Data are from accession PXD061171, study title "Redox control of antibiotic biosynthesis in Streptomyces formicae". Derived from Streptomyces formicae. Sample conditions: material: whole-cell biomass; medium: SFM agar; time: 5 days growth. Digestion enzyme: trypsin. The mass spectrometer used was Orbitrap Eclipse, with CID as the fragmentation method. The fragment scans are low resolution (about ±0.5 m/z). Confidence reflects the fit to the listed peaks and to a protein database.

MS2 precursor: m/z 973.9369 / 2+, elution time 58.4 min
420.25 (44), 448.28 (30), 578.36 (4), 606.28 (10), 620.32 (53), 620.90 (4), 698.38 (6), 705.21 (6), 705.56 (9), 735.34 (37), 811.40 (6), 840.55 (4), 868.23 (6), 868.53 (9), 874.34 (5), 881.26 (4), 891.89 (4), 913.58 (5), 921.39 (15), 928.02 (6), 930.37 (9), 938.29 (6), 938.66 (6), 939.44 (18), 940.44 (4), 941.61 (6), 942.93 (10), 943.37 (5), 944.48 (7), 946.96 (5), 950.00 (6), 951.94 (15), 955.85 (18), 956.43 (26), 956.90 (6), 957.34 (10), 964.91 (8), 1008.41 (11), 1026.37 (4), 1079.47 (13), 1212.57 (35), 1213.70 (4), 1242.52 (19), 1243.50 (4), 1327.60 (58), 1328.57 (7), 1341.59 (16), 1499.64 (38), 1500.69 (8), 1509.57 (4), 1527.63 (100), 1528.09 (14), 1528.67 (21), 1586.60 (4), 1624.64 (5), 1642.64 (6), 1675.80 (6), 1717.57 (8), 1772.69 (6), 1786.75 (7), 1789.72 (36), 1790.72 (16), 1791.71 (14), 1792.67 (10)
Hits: {"[TMTpro]-N[Deamidated]GEVYASADDGDSWR": 0.99}
Mods: a TMTpro tag on the N-terminus and deamidation on N1; Chemical formula: C76[13C]7H120N20[15N]2O32; Calculated monoisotopic mass: 1945.8615 Da; Error: -1.1 ppm; Intensity explained: 64%; Bonds covered: 11 of 14; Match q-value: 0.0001; From protein: Exo-alpha-sialidase (KY5_0966, A0A291Q3E1); Position in protein: 329-343; Protein's organism: Streptomyces formicae; Measured neutral mass: 1945.859 Da
What each peak is:
420.25: b1
448.28: y3
578.36: a3
606.28: b3
620.32: y5
705.56: b4
735.34: y6
840.55: a5
868.53: b5
921.39: y8
939.44: b6
940.44: b6 isotope
964.91: prec-H2O++
1008.41: y9
1026.37: b7
1079.47: y10
1212.57: b9
1213.70: b9 isotope
1242.52: y11
1243.50: y11 isotope
1327.60: b10
1328.57: b10 isotope
1341.59: y12
1499.64: b12
1500.69: b12 isotope
1509.57: y14-H2O
1527.63: y14
1586.60: b13
1772.69: b14